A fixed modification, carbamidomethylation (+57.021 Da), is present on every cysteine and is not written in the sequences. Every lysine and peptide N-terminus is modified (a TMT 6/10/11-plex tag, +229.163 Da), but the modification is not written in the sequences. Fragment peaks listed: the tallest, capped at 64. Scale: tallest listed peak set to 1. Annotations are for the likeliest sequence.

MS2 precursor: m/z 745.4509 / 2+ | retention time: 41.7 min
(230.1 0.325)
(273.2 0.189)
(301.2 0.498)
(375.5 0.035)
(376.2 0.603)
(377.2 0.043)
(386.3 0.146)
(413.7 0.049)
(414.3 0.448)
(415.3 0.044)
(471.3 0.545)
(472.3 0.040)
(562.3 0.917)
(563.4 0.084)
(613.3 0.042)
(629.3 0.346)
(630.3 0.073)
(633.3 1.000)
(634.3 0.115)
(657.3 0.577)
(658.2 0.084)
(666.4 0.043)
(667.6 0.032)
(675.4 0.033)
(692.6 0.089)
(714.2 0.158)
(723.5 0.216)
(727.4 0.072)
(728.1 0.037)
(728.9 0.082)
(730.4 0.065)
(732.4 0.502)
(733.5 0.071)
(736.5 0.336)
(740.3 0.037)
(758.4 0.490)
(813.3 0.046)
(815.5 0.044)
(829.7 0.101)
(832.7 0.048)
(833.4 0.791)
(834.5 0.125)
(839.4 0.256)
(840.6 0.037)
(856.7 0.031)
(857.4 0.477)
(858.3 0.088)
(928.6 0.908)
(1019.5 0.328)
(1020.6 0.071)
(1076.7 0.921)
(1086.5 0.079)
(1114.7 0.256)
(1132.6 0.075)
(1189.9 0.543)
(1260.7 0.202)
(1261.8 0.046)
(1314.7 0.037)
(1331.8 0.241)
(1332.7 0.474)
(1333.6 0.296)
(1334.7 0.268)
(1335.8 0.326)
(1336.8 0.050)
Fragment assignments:
mz,ion
376.2,y(1) +K
562.3,y(2) +W
633.3,y(3) +A
732.4,y(4) +V
833.4,y(5) +T
1019.5,y(6) +W
1076.7,y(7) +G
1189.9,y(8) +L
301.2,b(1) +A
414.3,b(2) +L
471.3,b(3) +G
657.3,b(4) +W
758.4,b(5) +T
857.4,b(6) +V
928.6,b(7) +A
1114.7,b(8) +W
815.5,y(5)-18
740.3,b(5)-18
839.4,b(6)-18
273.2,a(1)
386.3,a(2)
730.4,a(5)
1086.5,a(8)
736.5,precursor-18^2
377.2,y(1) isotope
415.3,b(2) isotope
472.3,b(3) isotope
563.4,y(2) isotope
634.3,y(3) isotope
658.2,b(4) isotope
733.5,y(4) isotope
834.5,y(5) isotope
840.6,b(6)-18 isotope
858.3,b(6) isotope
1020.6,y(6) isotope
Best hit: ALGWTVAWK - confident, 99%
PTMs: only the fixed ones | Formula: C67[13C]8H114N14[15N]2O15 | Calculated mass: 1488.8859 Da | Mass error: +0.9 ppm | Matched intensity: 75% | Measured neutral mass: 1488.887 Da | Cleavage: one end was not made by the enzyme | Order not fixed by the main ion series: none

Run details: Species sampled: Homo sapiens. Sample details: material: cells (streptavidin-enriched proximity-labeled proteins); genotype: doxycycline-inducible AT1R-APEX overexpression; extract: biotin-streptavidin enrichment; method: TMT multiplexed labeling, Orbitrap. Digested with trypsin. Peptides were fragmented with CID. Fragments were measured at unit resolution, so match them within 0.5 m/z.